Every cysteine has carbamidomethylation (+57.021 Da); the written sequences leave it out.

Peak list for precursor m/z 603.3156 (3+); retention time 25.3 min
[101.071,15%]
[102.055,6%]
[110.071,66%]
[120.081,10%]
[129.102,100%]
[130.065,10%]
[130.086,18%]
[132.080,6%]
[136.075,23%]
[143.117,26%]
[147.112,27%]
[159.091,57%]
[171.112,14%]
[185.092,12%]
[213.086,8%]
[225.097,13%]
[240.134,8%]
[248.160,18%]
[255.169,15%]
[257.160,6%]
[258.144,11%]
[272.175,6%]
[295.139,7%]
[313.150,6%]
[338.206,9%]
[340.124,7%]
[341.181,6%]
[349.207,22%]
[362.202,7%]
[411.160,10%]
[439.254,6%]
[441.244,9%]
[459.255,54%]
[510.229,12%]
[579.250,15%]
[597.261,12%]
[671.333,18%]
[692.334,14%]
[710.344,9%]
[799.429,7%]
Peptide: HSDAVSIWLKPDPSQK
How sure: very high, 99%
Runners-up: none
Molecular formula: C81H126N22O25; Calculated mass: 1806.9264 Da; Matched intensity: 80%; Cleavages seen: 11 of 15; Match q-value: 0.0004; From protein: Secreted phosphoprotein 1 (SPP1, F7AYC1); Species: Equus caballus; Residues whose order the peaks leave open: H1-S2, W8-L9, P11-D12, S14-Q15
Labelled peaks:
101.07,imm. Q
110.07,imm. H
129.10,y1-H2O
130.09,y1-NH3
143.12,AV-CO internal
147.11,y1
159.09,imm. W
171.11,AV internal
185.09,PS internal
213.09,PD internal
225.10,b2
257.16,y2-H2O
258.14,y2-NH3
295.14,PSQ-H2O internal
313.15,PSQ internal
340.12,b3
341.18,KPD internal
362.20,y3
411.16,b4
441.24,y4-H2O
459.26,y4
510.23,b5
579.25,b6-H2O
597.26,b6
671.33,y6
692.33,b7-H2O
710.34,b7
799.43,y7

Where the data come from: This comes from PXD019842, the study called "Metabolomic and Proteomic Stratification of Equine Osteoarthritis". Sample: Equus caballus. Digest: trypsin. For these measurements the instrument was Q Exactive.